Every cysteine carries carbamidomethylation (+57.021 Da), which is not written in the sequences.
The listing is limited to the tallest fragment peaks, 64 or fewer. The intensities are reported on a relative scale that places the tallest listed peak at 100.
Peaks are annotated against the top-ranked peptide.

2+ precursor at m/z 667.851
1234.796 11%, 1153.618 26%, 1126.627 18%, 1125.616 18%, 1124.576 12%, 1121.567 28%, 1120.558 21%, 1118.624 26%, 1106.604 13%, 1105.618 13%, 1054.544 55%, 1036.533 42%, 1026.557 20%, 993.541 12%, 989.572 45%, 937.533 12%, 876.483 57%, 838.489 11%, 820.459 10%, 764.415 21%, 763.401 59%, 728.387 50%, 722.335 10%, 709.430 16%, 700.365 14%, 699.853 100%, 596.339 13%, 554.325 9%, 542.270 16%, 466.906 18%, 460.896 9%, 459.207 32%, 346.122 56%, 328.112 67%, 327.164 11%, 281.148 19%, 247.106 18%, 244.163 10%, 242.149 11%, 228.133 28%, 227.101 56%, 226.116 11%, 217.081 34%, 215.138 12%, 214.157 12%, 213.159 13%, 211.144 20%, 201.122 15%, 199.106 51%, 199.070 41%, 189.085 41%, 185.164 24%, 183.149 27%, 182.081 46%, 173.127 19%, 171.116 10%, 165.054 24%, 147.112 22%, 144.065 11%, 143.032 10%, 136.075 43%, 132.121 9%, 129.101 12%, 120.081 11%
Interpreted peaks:
ion	m/z
y1+	182.081
y2+	281.148
y6+	763.401
y7+	876.483
y8+	989.572
y9+	1118.624
b2+	217.081
b3+	346.122
b4+	459.207
b6+	728.387
b9+	1054.544
b10+	1153.618
b2-H2O+	199.070
b3-H2O+	328.112
b9-H2O+	1036.533
a2+	189.085
a9+	1026.557
a10+	1125.616
internal-TV-CO	173.127
internal-TV	201.122
internal-PQ	226.116
internal-PQT	327.164
Y immonium	136.075
a10+ 13C	1126.627
Best match: DTELIRPQTVY
Confidence in the match: confident
Elemental formula: C59H95N15O20 | Theoretical neutral mass: 1333.6878 Da | Share of listed intensity explained: 53% | Protein match: Vitellogenin-2 (vit-2, P05690) | Location: 231-241 | Observed mass: 1333.687 Da | Order not shown by the fragments: D1-T2, P7-T9

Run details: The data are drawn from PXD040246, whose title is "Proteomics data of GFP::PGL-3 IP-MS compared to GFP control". The specimen is from Caenorhabditis elegans. Recorded for this sample: material: embryos; treatment: heat stress (26 °C); extract: GFP-Trap immunoprecipitation. For digestion, trypsin was used. Instrument: Orbitrap Exploris 480; fragmentation: HCD.